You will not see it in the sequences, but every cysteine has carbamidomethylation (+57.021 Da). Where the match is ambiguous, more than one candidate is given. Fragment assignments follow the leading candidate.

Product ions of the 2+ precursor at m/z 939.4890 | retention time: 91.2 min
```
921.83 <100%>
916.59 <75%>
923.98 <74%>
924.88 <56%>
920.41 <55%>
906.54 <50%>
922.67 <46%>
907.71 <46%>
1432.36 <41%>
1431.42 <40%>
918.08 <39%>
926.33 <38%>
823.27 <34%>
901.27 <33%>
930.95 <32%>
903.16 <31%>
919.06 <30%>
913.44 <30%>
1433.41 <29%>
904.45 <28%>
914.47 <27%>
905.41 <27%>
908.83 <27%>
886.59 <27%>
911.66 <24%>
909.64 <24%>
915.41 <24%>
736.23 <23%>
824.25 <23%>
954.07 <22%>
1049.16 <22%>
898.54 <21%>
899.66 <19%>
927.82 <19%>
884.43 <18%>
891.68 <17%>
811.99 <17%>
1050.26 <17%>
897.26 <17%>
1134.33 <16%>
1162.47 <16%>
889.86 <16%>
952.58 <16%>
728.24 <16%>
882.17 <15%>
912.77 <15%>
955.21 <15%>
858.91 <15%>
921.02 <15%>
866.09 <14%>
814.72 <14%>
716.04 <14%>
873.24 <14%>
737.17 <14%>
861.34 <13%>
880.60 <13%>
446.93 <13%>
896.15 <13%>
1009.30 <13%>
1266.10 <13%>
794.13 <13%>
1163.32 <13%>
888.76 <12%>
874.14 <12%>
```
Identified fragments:
736.23 → y6
823.27 → y7 +S
1162.47 → y10 +LLL
446.93 → b4
737.17 → y6+i
824.25 → y7+i
1163.32 → y10+i
Ranked matches:
#1 NM[+15.9949]ANPTALLLSSVMMLR | 0.45
#2 something else | 0.55

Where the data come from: Protease used: trypsin. Fragmentation type: CID. The fragment scans are low resolution (about ±0.5 m/z).